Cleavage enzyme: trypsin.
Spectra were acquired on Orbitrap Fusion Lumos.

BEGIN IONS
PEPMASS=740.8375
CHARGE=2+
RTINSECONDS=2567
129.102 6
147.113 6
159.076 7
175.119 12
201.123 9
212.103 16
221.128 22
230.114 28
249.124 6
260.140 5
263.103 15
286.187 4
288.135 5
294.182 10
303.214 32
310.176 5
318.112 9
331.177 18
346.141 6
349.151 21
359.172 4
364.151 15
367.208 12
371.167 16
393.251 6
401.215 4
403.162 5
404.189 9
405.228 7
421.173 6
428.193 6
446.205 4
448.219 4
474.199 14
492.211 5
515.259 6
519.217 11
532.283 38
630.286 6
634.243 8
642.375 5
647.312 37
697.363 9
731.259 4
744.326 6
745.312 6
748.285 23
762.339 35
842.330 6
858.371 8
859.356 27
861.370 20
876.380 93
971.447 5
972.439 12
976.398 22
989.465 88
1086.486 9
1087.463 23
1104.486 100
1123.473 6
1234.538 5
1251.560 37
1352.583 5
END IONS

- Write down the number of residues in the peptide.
  The peptide is 13 residues long.

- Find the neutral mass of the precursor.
  Subtract 1.00728 from the m/z and multiply the result by 2: 1479.660 Da.

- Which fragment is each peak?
  y1 +K = 147.113, y2 +R = 303.214, y4 +ND = 532.283, y5 +D = 647.312, y6 +D = 762.339, y7 +N = 876.380, y8 +L = 989.465, y9 +D = 1104.486, y10 +F = 1251.560, b3 +AGT = 230.114, b5 +FD = 492.211, y1-H2O = 129.102, y2-NH3 = 286.187, y3-NH3 = 401.215, y4-NH3 = 515.259, y5-NH3 = 630.286, y6-H2O = 744.326, y6-NH3 = 745.312, y7-H2O = 858.371, y7-NH3 = 859.356, y8-H2O = 971.447, y8-NH3 = 972.439, y9-H2O = 1086.486, y9-NH3 = 1087.463, y10-NH3 = 1234.538, b3-H2O = 212.103, b4-H2O = 359.172, b5-H2O = 474.199, int(GT) = 159.076, int(TF-CO) = 221.128, int(TF) = 249.124, int(FD) = 263.103, int(TFD-H2O) = 346.141, int(TFD) = 364.151, int(GTFD) = 421.173

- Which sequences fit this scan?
  AGTFDLNDDNDRK (confidence 99%)

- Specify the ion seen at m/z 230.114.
  m/z 230.114 corresponds to b3, i.e. the first 3 residues (AGT), charge 1+.

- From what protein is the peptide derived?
  Uncharacterized protein (g.21489, A0A1B6GVQ4, Cuerna arida), residues 92 to 104; the same sequence is also encoded elsewhere (other genes: 1).